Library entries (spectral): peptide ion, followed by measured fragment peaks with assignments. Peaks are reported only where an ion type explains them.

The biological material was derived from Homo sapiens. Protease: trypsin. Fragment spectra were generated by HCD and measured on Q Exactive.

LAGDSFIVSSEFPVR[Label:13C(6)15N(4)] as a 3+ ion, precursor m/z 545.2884
(102.055 : 139) [imm E],
(120.081 : 1000) [imm F],
(157.133 : 174) [a2],
(185.127 : 281) [b2],
(284.195 : 37) [y2],
(330.181 : 36) [internal-SFI-H2O],
(348.191 : 63) [internal-SFI],
(381.248 : 123) [y3],
(528.318 : 220) [y4],
(591.267 : 82) [b6],
(657.355 : 81) [y5],
(744.396 : 110) [y6],
(831.416 : 268) [y7],
(930.482 : 87) [y8]
Reliability: almost certain, 99%

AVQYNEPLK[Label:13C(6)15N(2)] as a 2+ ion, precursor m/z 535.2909
(101.071 : 341) [imm Q],
(102.055 : 92) [imm E],
(136.075 : 179) [imm Y],
(137.116 : 268) [y1-H2O],
(143.118 : 1000) [a2],
(155.127 : 291) [y1],
(171.113 : 235) [b2],
(183.149 : 127) [internal-PL-CO],
(211.144 : 94) [internal-PL],
(228.133 : 19) [internal-VQ],
(244.092 : 64) [internal-NE],
(264.135 : 19) [internal-QY-CO],
(268.210 : 99) [y2],
(278.113 : 59) [internal-YN],
(292.128 : 23) [internal-QY],
(299.170 : 52) [b3],
(341.145 : 21) [internal-NEP],
(365.263 : 572) [y3],
(441.234 : 129) [y7-H2O²⁺],
(476.294 : 91) [y4-H2O],
(494.306 : 45) [y4],
(591.323 : 32) [y5-NH3],
(608.346 : 104) [y5],
(771.411 : 230) [y6],
(881.459 : 68) [y7-H2O],
(882.442 : 189) [y7-NH3],
(899.470 : 133) [y7]
Reliability: almost certain, 99%

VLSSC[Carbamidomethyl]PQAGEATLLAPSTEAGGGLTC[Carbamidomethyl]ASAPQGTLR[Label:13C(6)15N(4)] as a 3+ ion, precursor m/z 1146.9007
(133.043 : 53) [imm C(cam)],
(167.081 : 44) [internal-PS-H2O],
(185.092 : 60) [internal-PS],
(185.127 : 165) [y1],
(185.164 : 57) [a2],
(213.159 : 71) [b2],
(226.118 : 105) [internal-PQ],
(297.155 : 46) [internal-PQA],
(298.211 : 85) [y2],
(399.258 : 47) [y3],
(415.184 : 92) [internal-PSTE],
(456.282 : 119) [y4],
(483.219 : 84) [internal-PQAGE],
(486.219 : 114) [internal-PSTEA],
(547.256 : 59) [b5],
(554.253 : 49) [internal-PQAGEA],
(681.390 : 1000) [y6],
(752.430 : 280) [y7],
(839.458 : 334) [y8],
(843.404 : 56) [b8],
(910.500 : 215) [y9],
(970.970 : 108) [y20²⁺],
(1070.526 : 244) [y10],
(1171.575 : 361) [y11],
(1183.542 : 84) [b12-H2O],
(1201.544 : 65) [b12],
(1284.660 : 86) [y12],
(1314.628 : 49) [b13],
(1341.677 : 96) [y13],
(1398.705 : 103) [y14],
(1455.720 : 212) [y15],
(1498.760 : 54) [b15],
(1526.753 : 105) [y16]
Reliability: almost certain, 99%

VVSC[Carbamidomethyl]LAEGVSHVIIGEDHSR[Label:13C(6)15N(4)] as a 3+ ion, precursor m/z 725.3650
(110.071 : 162) [imm H],
(171.148 : 1000) [a2],
(185.127 : 228) [y1],
(199.143 : 406) [b2],
(361.153 : 130) [internal-SC[Carbamidomethyl]L],
(409.216 : 386) [y3],
(524.244 : 80) [y4],
(708.366 : 104) [y13²⁺],
(710.304 : 294) [y6],
(808.403 : 167) [y15²⁺],
(808.904 : 188) [y15²⁺+i],
(823.388 : 292) [y7],
(864.944 : 127) [y16²⁺],
(936.472 : 364) [y8],
(988.475 : 234) [y18²⁺],
(1035.540 : 169) [y9],
(1172.599 : 99) [y10],
(1259.628 : 187) [y11],
(1415.724 : 90) [y13]
Reliability: almost certain, 99%

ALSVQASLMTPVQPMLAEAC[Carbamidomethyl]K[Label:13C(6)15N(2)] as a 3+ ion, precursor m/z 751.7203
(101.071 : 406) [imm Q],
(102.055 : 75) [imm E],
(104.053 : 145) [imm M],
(133.043 : 72) [imm C(cam)],
(137.116 : 163) [y1-H2O],
(155.127 : 146) [y1],
(157.133 : 359) [a2],
(159.112 : 110) [internal-SV-CO],
(169.133 : 532) [internal-PV-CO],
(185.128 : 316) [b2],
(187.107 : 100) [internal-SV],
(197.128 : 364) [internal-PV],
(200.102 : 74) [internal-QA],
(201.105 : 170) [internal-PM-CO],
(201.123 : 109) [internal-LS],
(228.134 : 110) [internal-VQ],
(229.100 : 211) [internal-PM],
(254.149 : 285) [b3-H2O],
(272.159 : 185) [b3],
(315.158 : 234) [y2],
(325.186 : 521) [internal-PVQ],
(342.183 : 155) [internal-PML],
(353.216 : 123) [b4-H2O],
(386.196 : 298) [y3],
(413.218 : 81) [internal-PMLA],
(426.234 : 79) [internal-TPVQ],
(464.226 : 132) [y8²⁺],
(515.235 : 200) [y4],
(519.252 : 212) [y9-H2O²⁺],
(586.270 : 325) [y5],
(613.300 : 93) [internal-PMLAEA],
(639.348 : 94) [b7-H2O],
(699.355 : 354) [y6],
(830.393 : 153) [y7],
(927.444 : 1000) [y8],
(1037.502 : 78) [y9-H2O],
(1038.487 : 191) [y9-NH3],
(1055.501 : 90) [y9],
(1251.634 : 129) [y11]
Reliability: almost certain, 99%